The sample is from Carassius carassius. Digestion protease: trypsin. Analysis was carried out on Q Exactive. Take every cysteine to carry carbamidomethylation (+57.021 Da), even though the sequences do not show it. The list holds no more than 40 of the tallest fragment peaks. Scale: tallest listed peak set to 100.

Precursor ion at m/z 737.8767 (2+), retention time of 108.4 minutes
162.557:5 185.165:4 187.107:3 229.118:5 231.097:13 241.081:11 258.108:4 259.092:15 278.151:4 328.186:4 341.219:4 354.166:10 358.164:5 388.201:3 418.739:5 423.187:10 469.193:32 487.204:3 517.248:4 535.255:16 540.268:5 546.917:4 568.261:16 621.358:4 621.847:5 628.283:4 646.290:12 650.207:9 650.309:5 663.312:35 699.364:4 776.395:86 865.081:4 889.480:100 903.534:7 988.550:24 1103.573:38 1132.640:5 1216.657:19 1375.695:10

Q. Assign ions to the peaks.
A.
229.118,int(LD)
231.097,a2
241.081,b2-H2O
258.108,int(QE)
259.092,b2
278.151,y2
328.186,int(LDV)
354.166,b3-H2O
388.201,y3-H2O
469.193,b4-H2O
487.204,b4
517.248,y4-H2O
535.255,y4
568.261,b5-H2O
646.290,y5-NH3
663.312,y5
776.395,y6
889.480,y7
988.550,y8
1103.573,y9
1216.657,y10

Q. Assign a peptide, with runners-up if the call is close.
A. EELDVLIQEQMK
Confidence: 99%